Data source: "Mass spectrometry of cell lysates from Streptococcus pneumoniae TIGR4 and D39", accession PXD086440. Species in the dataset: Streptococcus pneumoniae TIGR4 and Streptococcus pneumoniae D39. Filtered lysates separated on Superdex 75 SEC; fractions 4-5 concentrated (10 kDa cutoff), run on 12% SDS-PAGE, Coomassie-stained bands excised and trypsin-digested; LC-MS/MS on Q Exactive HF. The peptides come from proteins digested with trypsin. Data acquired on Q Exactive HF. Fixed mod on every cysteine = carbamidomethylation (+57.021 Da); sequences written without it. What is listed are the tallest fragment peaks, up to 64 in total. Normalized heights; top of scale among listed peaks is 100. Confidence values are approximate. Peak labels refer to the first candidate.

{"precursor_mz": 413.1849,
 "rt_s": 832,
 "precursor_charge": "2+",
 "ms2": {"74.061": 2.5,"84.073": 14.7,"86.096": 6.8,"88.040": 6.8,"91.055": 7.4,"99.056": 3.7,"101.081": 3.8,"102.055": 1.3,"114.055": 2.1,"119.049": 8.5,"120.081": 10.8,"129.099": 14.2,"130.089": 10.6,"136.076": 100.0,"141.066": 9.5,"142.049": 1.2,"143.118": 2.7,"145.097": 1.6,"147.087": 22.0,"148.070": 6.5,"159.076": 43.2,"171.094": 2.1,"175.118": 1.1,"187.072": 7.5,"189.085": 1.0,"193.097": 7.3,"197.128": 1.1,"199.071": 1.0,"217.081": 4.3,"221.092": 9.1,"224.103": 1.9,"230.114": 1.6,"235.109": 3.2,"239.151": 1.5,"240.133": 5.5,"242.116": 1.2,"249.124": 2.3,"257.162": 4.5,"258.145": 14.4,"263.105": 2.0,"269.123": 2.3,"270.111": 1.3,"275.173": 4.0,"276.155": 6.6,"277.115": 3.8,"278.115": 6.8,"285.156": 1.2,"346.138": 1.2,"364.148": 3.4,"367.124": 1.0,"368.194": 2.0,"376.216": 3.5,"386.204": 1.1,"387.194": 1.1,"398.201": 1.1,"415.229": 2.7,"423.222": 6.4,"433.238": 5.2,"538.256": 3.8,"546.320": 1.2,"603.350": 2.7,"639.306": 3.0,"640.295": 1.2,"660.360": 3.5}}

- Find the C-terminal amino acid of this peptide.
  K, lysine.

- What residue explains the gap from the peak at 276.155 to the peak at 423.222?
  The two peaks differ by 147.067; this matches phenylalanine (F), residue mass 147.068.

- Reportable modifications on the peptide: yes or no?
  None to report.

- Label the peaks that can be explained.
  {"y2 +EK": 276.155, "y3 +F": 423.222, "y4 +D": 538.256, "y5 +T": 639.306, "b2 +DA": 187.072, "y2-H2O": 258.145, "b3-H2O": 270.111, "a1": 88.040, "a2": 159.076, "internal TDF-H2O": 346.138, "internal TDF": 364.148, "imm(T)": 74.061, "imm(E)": 102.055, "imm(F)": 120.081}

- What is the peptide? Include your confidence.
  DATDFEK [0.95]